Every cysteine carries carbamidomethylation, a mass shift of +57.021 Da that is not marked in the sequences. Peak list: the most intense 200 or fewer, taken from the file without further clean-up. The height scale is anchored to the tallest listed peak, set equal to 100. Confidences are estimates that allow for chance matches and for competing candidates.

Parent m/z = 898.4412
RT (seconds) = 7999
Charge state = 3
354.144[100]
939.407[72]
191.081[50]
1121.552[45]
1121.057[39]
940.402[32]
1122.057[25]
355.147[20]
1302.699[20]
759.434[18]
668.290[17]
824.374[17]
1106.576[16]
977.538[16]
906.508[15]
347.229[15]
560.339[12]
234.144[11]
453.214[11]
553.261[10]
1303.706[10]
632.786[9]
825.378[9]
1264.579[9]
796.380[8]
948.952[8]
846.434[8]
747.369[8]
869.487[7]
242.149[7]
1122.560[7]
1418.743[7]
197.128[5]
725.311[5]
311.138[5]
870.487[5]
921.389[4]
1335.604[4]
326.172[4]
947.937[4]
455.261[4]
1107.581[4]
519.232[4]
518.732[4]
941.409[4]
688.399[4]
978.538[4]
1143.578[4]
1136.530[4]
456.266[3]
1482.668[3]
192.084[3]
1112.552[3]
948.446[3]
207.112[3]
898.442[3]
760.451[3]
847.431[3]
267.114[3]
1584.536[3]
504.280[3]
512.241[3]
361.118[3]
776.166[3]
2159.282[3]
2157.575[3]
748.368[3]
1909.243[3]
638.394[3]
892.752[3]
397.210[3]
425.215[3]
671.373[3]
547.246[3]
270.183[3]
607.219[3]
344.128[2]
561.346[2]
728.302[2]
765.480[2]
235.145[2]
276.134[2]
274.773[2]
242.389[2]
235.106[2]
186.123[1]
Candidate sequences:
1) (carb)-FYVPPTQEDGVDPVEAFAQNVLSK (confidence 99%)
Mods: carbamylation on the N-terminus; Molecular formula: C122H181N29O40; Calculated mass: 2692.3021 Da; Bonds covered: 12 of 23; Order not fixed by the main ion series: P4-D12, P13-V14, N20-V21, S23-K24
Fragment ions:
| m/z | ion |
|---|---|
| 234.144 | y2 +SK |
| 347.229 | y3 +L |
| 560.339 | y5 +NV |
| 688.399 | y6 +Q |
| 759.434 | y7 +A |
| 906.508 | y8 +F |
| 977.538 | y9 +A |
| 1106.576 | y10 +E |
| 1302.699 | y12 +PV |
| 1121.057 | y21^2 |
| 191.081 | b1 +(carb)-F |
| 354.144 | b2 +Y |
| 453.214 | b3 +V |
| 671.373 | y6-NH3 |
| 1112.552 | y21-NH3^2 |
| 425.215 | a3 |
| 898.442 | prec^3 |
| 197.128 | int(VP) |
| 326.172 | int(PVE) |
| 397.210 | int(PVEA) |
| 455.261 | int(QNVL) |
| 553.261 | int(PPTQE) |
| 668.290 | int(PPTQED) |
| 192.084 | b1 M+1 |
| 235.145 | y2 M+1 |
| 355.147 | b2 M+1 |
| 561.346 | y5 M+1 |
| 978.538 | y9 M+1 |
| 1107.581 | y10 M+1 |
| 1121.552 | y21^2 M+1 |
| 1122.057 | y21^2 M+2 |
| 1122.560 | y21^2 M+3 |
| 1303.706 | y12 M+1 |

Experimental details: Organism(s): Homo sapiens. Proteolysis was carried out with trypsin. The data were collected using HCD fragmentation.